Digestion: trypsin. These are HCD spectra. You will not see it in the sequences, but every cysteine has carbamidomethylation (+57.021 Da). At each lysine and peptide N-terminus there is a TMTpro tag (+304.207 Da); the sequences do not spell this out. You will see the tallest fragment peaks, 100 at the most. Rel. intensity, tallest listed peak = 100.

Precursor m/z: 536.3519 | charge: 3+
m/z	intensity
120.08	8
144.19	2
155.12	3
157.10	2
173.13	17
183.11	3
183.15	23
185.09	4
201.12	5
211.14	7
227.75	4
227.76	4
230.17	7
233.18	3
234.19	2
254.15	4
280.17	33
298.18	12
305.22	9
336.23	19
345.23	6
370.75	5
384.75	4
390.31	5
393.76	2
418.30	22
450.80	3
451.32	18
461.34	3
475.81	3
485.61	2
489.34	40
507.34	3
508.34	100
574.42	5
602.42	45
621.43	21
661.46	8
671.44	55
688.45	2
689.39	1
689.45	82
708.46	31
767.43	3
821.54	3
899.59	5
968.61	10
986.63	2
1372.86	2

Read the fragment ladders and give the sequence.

Precursor record: m/z 536.3519 | charge 3+ | neutral mass 1606.034 Da.

Take water plus a proton (19.018) as the start and read the y series from the C-terminus:
y1 451.32: +432.30 = K(+304.21)
y2 508.34: +57.02 = G
y3 621.43: +113.09 = L/I
y4 708.46: +87.03 = S
y5 821.54: +113.08 = L/I
Gap from the last y ion to MH+: 785.50 = a gap, not read here

In the b series, reading runs from the N-terminus and begins at a proton (1.007):
b1 418.30: +417.29 = L/I with the terminal +304.21
b2 489.34: +71.04 = A
b3 602.42: +113.08 = L/I
b4 689.45: +87.03 = S
b6 899.59: +210.14 = a gap that may be L/I + P (this step gives no order)
b7 986.63: +87.04 = S
Delta mass, final b ion to full peptide (MH+ minus water): 602.40 = a gap, not read here

Across the two ladders, b 689.45 to the complement of y 821.54: 97.06 = P

Spectrum assigned to LALSPLSLGK (calc. 1606.031 Da). The masses do not tell L from I, so that choice is not read from the ladders.

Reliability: very high, 99%
Assigned peaks: internal SP-CO = 157.10 | internal LS-CO = 173.13 | internal LS-H2O = 183.11 | internal PL-CO = 183.15 | internal SP = 185.09 | internal LS = 201.12 | internal PL = 211.14 | internal LSP-H2O = 280.17 | internal LSP = 298.18 | cleaved tag = 305.22 | a1+ = 390.31 | b1+ = 418.30 | y6-H2O++ = 450.80 | y1+ = 451.32 | a2+ = 461.34 | b2+ = 489.34 | y2+ = 508.34 | a3+ = 574.42 | b3+ = 602.42 | y3+ = 621.43 | a4+ = 661.46 | b4-H2O+ = 671.44 | b4+ = 689.45 | y4+ = 708.46 | y5+ = 821.54 | b6+ = 899.59 | b7-H2O+ = 968.61 | b7+ = 986.63